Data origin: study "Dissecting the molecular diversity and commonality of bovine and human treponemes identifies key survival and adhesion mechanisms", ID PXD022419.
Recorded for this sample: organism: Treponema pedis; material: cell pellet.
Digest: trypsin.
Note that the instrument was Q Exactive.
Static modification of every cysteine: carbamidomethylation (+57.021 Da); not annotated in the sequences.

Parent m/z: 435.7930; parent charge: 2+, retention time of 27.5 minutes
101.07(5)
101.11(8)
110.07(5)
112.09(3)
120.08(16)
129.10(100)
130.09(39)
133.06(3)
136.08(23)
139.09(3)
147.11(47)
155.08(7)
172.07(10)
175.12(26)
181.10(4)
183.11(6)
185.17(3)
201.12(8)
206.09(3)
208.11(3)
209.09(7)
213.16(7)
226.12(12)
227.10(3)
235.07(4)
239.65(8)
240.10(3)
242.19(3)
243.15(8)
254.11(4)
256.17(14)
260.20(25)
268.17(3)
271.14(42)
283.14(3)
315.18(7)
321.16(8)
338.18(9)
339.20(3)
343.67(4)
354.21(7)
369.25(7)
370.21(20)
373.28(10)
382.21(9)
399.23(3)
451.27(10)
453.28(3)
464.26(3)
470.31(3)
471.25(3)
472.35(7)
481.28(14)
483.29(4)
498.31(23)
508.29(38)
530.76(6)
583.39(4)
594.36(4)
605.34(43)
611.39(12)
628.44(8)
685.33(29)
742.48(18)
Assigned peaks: 147.11 y1 | 260.20 y2 | 373.28 y3 | 472.35 y4 | 628.44 y6 | 742.48 y7 | 243.15 b2 | 399.23 b4 | 498.31 b5 | 611.39 b6 | 129.10 y1-H2O | 130.09 y1-NH3 | 242.19 y2-H2O | 226.12 b2-NH3 | 283.14 b3-NH3 | 382.21 b4-NH3 | 481.28 b5-NH3 | 594.36 b6-NH3 | 101.11 a1 | 470.31 a5 | 256.17 internal GVV | 271.14 internal NGV | 369.25 internal GVVI | 370.21 internal NGVV
Best match: KNGVVILK
Match probability: 99%
Chemical formula: C40H75N11O10
Explained intensity: 56%
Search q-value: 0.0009
Observed mass: 869.571 Da